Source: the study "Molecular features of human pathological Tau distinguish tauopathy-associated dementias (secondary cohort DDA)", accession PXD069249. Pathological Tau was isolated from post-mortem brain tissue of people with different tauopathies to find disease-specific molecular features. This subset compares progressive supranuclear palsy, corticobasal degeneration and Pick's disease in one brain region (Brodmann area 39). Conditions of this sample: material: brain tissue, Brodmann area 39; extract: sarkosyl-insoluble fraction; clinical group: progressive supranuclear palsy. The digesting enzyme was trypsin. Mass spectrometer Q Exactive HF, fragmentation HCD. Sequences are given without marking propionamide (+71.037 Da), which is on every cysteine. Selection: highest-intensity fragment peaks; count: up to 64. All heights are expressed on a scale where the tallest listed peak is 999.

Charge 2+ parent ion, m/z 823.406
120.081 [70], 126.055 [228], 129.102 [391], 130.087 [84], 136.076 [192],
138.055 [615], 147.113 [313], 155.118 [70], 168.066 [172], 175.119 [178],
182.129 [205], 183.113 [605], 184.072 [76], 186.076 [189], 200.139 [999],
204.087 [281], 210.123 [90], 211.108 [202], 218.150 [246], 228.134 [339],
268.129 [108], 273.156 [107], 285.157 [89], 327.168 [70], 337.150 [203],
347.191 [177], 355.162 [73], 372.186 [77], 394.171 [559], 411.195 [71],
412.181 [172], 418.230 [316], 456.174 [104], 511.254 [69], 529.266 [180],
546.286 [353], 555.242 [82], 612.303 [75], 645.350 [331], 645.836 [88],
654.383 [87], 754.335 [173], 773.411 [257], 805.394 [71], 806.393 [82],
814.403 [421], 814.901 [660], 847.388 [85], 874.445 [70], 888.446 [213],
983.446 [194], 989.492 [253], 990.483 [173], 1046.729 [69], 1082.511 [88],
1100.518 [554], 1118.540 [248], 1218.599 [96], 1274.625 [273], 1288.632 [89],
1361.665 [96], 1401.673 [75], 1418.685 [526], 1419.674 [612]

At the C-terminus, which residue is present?
K, lysine.

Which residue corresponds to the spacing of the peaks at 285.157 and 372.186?
gap=87.029; residue=serine (S); residue mass=87.032

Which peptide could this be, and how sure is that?
- QVGSGVT[Formyl]TDQVQAEAK	0.85
- QVGSGVTT[Formyl]DQVQAEAK	0.05
Localization is not certain.

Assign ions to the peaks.
200.139: a2 | 814.901: precursor-NH3 2+ | 1100.518: b11 | 1418.685: y14 | 814.403: precursor-H2O 2+ | 129.102: y1-H2O | 546.286: y5 | 228.134: b2 | 645.350: y6 | 418.230: y4 | 147.113: y1 | 1274.625: y12 | 773.411: y7 | 989.492: y9 | 1118.540: y10 | 218.150: y2 | 888.446: y8 | 211.108: b2-NH3 | 983.446: b10-H2O | 529.266: y5-NH3 | 347.191: y3 | 412.181: b5-NH3 | 268.129: b3-NH3 | 1361.665: y13 | 210.123: b2-H2O | 285.157: b3 | 1082.511: b11-H2O | 130.087: y1-NH3 | 372.186: b4 | 1401.673: y14-NH3 | 355.162: b4-NH3 | 411.195: b5-H2O | 511.254: b6-NH3

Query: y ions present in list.
y1, y2, y3, y4, y5, y6, y7, y8, y9, y10, y12, y13 and y14.

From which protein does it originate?
Immunoglobulin heavy constant mu (IGHM, P01871), residues 154 to 169 (shared; other genes: 1).